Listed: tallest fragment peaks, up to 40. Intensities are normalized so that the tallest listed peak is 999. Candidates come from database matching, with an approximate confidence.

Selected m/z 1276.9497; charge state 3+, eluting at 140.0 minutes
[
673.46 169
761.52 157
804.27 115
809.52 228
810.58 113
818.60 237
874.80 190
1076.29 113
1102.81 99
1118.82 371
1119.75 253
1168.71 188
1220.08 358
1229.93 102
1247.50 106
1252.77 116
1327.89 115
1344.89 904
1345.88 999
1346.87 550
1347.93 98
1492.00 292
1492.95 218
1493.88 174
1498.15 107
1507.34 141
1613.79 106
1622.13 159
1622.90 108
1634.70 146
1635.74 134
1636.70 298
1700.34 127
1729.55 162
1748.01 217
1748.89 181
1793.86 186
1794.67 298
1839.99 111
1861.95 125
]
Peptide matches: {"DTGTGDTLC[Carbamidomethyl]GEK[Carboxymethyl]NDIILESMEFPEPVIHLSVEPK": "35%", "none of these": "65%"}
Fragment annotation: 809.52 is y7, 1118.82 is y10, 1344.89 is y12, 1492.00 is y13, 761.52 is b8, 818.60 is b15²⁺, 1861.95 is b17, 1327.89 is y12-NH3, 810.58 is y7 13C, 1119.75 is y10 13C, 1492.95 is y13 13C

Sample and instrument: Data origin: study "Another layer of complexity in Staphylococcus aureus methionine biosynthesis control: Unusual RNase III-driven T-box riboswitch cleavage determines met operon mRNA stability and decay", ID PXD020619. The sample comes from Staphylococcus aureus subsp. aureus str. Newman. The sample: strain: Newman; material: cells; medium: chemically defined medium without methionine; treatment: methionine addition after methionine deprivation; dose: 10 mM methionine; time: 240 min after methionine addition; method: Orbitrap Elite, label-free. Peptides were generated by digestion with trypsin. Fragmented using CID. Fragment m/z values are accurate only to about 0.5.